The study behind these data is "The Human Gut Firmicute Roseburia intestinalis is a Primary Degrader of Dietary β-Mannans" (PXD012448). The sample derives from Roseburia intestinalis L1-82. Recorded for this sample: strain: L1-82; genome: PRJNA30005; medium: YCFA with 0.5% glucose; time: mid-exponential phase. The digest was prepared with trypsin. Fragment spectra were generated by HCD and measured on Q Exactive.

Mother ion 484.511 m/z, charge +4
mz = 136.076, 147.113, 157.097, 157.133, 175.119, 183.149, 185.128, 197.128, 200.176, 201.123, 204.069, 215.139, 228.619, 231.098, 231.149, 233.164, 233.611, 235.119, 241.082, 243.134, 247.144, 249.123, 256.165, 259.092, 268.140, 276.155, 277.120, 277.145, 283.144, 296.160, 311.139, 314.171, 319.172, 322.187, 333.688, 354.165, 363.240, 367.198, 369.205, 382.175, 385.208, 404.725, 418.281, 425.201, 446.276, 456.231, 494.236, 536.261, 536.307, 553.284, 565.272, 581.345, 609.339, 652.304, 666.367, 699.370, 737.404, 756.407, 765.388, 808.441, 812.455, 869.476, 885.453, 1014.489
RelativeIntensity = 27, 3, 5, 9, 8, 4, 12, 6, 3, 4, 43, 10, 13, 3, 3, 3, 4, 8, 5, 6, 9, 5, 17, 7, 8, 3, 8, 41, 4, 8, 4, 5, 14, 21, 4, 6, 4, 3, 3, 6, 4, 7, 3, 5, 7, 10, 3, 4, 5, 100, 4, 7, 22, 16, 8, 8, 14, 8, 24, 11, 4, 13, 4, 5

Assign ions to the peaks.
175.12 = y1+ | 319.17 = y3+ | 456.23 = y4+ | 228.62 = y4++ | 553.28 = y5+ | 277.15 = y5++ | 666.37 = y6+ | 333.69 = y6++ | 737.40 = y7+ | 369.21 = y7++ | 808.44 = y8+ | 404.73 = y8++ | 446.28 = b4+ | 609.34 = b5+ | 756.41 = b6+ | 885.45 = b7+ | 1014.49 = b8+ | 536.26 = y5-NH3+ | 268.14 = y5-H2O++ | 200.18 = a2+ | 418.28 = a4+ | 581.35 = a5+ | 157.13 = int. LA-CO | 185.13 = int. LA | 215.14 = int. EL-CO | 231.10 = int. EE-CO | 235.12 = int. PH | 241.08 = int. EE-H2O | 243.13 = int. EL | 247.14 = int. VF | 249.12 = int. FE-CO | 256.17 = int. LAA | 259.09 = int. EE | 277.12 = int. FE | 283.14 = int. YF-CO | 296.16 = int. ELA-H2O | 311.14 = int. YF | 314.17 = int. ELA | 382.18 = int. FAY | 385.21 = int. ELAA | 136.08 = imm. Y

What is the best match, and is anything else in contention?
{"KVFAYFEELAAIPHGSR": 0.99}
Probably mixed in: VGIYFLEK, charge 2, m/z 484.78; its peaks: 147.11 = y1+ | 157.10 = b2+ | 276.16 = y2+ | 536.31 = y4+ | 699.37 = y5+ | 812.46 = y6+ | 869.48 = y7+